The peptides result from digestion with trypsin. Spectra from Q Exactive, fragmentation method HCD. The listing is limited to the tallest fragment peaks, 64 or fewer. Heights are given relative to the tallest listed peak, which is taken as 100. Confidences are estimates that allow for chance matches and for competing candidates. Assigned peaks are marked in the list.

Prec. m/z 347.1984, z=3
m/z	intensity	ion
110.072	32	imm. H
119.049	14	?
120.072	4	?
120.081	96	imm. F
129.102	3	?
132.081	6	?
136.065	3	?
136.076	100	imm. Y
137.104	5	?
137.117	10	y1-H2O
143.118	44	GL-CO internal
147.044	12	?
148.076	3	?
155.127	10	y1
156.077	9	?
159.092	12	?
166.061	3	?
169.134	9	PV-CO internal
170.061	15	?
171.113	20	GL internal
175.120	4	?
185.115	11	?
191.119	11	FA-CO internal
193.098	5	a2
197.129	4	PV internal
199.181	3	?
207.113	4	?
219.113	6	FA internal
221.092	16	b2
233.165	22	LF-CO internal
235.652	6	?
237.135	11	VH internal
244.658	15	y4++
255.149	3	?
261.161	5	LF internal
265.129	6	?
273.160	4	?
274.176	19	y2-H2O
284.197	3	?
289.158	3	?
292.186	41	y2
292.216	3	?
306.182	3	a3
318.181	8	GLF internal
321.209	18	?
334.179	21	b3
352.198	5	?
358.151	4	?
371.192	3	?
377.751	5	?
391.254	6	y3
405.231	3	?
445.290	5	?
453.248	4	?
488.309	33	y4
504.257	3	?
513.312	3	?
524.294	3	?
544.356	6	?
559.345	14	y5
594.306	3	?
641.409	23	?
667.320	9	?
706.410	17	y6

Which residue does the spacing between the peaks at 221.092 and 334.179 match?
The observed gap, 113.087, agrees with the residue mass of leucine or isoleucine (L/I), 113.084.

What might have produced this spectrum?
YGLFAPVHK(+8.01)
Conf.: firm, 99%

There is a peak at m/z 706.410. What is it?
The signal at m/z 706.410 is annotated y6: the last 6 residues (FAPVHK), charge 1+.